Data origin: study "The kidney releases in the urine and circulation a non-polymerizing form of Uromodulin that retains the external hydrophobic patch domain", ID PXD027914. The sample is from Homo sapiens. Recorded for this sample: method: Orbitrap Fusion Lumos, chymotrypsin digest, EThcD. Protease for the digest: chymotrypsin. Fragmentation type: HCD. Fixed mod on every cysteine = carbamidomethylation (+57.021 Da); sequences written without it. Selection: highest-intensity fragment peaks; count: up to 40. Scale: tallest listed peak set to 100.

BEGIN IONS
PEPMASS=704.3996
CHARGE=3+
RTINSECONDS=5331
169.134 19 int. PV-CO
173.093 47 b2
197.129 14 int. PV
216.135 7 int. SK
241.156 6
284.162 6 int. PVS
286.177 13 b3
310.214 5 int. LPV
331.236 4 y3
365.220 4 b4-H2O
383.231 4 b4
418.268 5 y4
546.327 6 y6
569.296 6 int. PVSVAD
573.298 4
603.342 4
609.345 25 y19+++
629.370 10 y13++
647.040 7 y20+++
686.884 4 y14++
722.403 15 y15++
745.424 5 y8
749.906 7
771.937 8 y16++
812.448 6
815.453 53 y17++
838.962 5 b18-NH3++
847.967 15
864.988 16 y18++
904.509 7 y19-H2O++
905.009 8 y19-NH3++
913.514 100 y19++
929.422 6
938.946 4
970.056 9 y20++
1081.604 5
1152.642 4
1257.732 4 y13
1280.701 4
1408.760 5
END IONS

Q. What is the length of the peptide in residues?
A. It contains 22 residues.

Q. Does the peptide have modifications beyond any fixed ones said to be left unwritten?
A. None.

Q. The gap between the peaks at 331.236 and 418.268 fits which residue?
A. The interval measures 87.032 and matches serine (S), residue mass 87.032.

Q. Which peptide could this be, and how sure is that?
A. TALPVSVADGRISVAQGASKAL (near certain)